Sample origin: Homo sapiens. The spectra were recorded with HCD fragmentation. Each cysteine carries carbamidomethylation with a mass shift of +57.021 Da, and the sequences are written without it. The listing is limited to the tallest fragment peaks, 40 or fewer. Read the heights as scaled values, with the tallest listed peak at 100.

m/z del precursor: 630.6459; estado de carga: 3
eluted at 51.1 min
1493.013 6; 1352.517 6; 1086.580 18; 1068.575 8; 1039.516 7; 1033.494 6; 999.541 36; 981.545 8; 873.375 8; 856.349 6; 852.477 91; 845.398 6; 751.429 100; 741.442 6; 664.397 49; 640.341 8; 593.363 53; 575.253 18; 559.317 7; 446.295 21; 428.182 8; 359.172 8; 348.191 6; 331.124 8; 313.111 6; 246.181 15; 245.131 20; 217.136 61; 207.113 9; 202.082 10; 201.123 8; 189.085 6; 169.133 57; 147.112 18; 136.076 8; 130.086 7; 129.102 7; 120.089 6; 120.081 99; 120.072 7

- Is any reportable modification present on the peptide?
  The answer is no.

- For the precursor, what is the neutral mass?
  It comes to 1888.916 Da, via (m/z − 1.00728) × 3.

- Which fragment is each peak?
  y_1 +K 147.112
y_2 +V 246.181
y_4 +SL 446.295
y_5 +F 593.363
y_6 +A 664.397
y_7 +S 751.429
y_8 +T 852.477
y_9 +F 999.541
y_10 +S 1086.580
b_2 +LM 245.131
b_3 +N 359.172
b_5 +SE 575.253
y_1-H2O 129.102
y_1-NH3 130.086
y_9-H2O 981.545
y_10-H2O 1068.575
b_8-H2O 873.375
a_2 217.136
TS internal 189.085
SL internal 201.123
NS internal 202.082
NSE-H2O internal 313.111
NSE internal 331.124
FSL internal 348.191
Imm-F 120.081

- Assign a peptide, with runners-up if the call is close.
  LMNSEQTSFTSAFSLVK
Estimated confidence: near certain, 99%

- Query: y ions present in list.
  y1, y2, y4, y5, y6, y7, y8, y9 and y10.